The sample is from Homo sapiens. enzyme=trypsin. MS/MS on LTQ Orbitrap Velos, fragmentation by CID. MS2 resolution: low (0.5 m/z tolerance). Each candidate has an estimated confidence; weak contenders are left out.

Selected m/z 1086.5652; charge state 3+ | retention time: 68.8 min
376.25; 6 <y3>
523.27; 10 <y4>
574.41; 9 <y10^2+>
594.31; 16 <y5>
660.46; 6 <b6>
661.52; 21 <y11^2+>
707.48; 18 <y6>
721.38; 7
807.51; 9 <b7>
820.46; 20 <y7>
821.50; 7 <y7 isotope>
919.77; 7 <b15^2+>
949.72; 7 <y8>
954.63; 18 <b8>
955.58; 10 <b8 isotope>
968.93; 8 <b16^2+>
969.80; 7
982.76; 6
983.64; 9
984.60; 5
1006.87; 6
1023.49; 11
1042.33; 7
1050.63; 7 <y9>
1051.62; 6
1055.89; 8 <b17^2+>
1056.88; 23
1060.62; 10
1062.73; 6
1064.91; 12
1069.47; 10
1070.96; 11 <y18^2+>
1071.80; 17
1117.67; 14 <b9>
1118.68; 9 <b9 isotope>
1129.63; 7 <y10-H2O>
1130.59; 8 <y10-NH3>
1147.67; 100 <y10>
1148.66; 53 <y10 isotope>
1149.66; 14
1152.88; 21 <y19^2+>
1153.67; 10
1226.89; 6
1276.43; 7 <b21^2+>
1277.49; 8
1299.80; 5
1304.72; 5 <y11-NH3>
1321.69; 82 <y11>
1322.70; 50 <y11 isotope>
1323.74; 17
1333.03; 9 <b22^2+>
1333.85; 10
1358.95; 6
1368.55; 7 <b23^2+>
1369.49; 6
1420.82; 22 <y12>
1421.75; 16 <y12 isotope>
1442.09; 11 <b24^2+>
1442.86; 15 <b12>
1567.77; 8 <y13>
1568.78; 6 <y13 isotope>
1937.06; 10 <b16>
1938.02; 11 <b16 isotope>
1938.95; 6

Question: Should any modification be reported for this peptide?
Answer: Yes, the following: propionamide on C17.

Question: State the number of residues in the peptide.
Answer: Residue count: 27.

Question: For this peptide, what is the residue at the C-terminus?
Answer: It is arginine (R).

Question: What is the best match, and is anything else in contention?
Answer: GKYVVLFFYPLDFTFVC[Propionamide]PTEIIAFSNR
Probability correct: 90%

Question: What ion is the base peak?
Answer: The m/z 1147.67 peak is y10, meaning the last 10 residues (PTEIIAFSNR), charge 1+.